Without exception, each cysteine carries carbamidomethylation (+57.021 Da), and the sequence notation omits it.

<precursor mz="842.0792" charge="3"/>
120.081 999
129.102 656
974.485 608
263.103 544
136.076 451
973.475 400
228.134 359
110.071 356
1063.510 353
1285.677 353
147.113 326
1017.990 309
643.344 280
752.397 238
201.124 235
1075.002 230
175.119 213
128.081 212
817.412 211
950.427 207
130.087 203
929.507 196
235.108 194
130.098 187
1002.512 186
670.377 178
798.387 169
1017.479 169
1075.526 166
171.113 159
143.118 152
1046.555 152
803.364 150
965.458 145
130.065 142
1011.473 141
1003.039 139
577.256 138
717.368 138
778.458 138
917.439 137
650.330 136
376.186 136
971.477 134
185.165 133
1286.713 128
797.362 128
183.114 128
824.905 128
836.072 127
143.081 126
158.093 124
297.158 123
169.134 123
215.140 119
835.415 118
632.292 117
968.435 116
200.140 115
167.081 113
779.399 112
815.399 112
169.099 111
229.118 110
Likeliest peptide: FDLNSPW[+31.9898]EAFPAYRQPPESLK [low]
Neutral mass: 2523.216 Da
Interpreted peaks: Imm-F (120.08), y1-H2O (129.10), y16²⁺ (974.49), b2 (263.10), Imm-Y (136.08), y11 (1285.68), y1 (147.11), y17²⁺ (1017.99), y11²⁺ (643.34), y13²⁺ (752.40), y18²⁺ (1075.00), y1-NH3 (130.09), a2 (235.11), y6 (670.38), y16-H2O²⁺ (965.46), b5 (577.26), y15-NH3²⁺ (917.44), b3 (376.19), precursor-H2O³⁺ (836.07)

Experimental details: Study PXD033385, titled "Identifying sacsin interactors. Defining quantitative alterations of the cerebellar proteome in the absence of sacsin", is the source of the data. Species in the dataset: Homo sapiens and Mus musculus. Conditions of this sample: strain: C57BL/6; material: cerebellum; genotype: Sacs knockout; extract: whole tissue lysate (8 M urea); method: Orbitrap Exploris 480. Digested with trypsin. Fragmentation mode: HCD.